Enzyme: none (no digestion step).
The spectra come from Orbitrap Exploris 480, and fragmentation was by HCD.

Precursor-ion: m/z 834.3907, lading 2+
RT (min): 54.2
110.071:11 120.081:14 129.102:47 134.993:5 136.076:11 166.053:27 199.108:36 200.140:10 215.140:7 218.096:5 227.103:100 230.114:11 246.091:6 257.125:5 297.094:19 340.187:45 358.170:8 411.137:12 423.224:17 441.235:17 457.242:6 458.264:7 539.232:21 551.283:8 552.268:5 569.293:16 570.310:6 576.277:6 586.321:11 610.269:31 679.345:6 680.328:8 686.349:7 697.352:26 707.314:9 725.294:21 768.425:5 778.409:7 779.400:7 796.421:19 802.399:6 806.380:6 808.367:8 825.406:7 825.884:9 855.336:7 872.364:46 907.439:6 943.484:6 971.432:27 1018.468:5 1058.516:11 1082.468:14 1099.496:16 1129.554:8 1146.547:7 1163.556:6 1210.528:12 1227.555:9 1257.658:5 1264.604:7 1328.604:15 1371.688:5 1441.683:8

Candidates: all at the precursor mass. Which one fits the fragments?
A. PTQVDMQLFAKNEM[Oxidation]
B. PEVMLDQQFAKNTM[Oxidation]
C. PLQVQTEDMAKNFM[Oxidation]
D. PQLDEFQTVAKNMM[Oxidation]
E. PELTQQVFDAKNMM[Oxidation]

The answer is E.

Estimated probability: 0.98
Assignments: y1 at 166.053 | y2 at 297.094 | y3 at 411.137 | y4 at 539.232 | y5 at 610.269 | y6 at 725.294 | y7 at 872.364 | y8 at 971.432 | y9 at 1099.496 | y10 at 1227.555 | y11 at 1328.604 | y12 at 1441.683 | b2 at 227.103 | b3 at 340.187 | b4 at 441.235 | b5 at 569.293 | b6 at 697.352 | b7 at 796.421 | b8 at 943.484 | b9 at 1058.516 | b10 at 1129.554 | b11 at 1257.658 | b12 at 1371.688 | b12^2+ at 686.349 | y7-CH4SO at 808.367 | y7-NH3 at 855.336 | y8-CH4SO at 907.439 | y9-NH3 at 1082.468 | y10-CH4SO at 1163.556 | y10-NH3 at 1210.528 | y11-CH4SO at 1264.604 | b4-H2O at 423.224 | b5-H2O at 551.283 | b5-NH3 at 552.268 | b6-H2O at 679.345 | b6-NH3 at 680.328 | b7-H2O at 778.409 | b7-NH3 at 779.400 | a2 at 199.108 | a7 at 768.425 | parent-CH4SO^2+ at 802.399 | parent-NH3^2+ at 825.884 | int(AK) at 200.140 | int(LT) at 215.140 | int(NM-CO) at 218.096 | int(TQ) at 230.114 | int(NM) at 246.091 | int(QQ) at 257.125 | int(TQQ) at 358.170 | int(TQQV) at 457.242 | F immonium at 120.081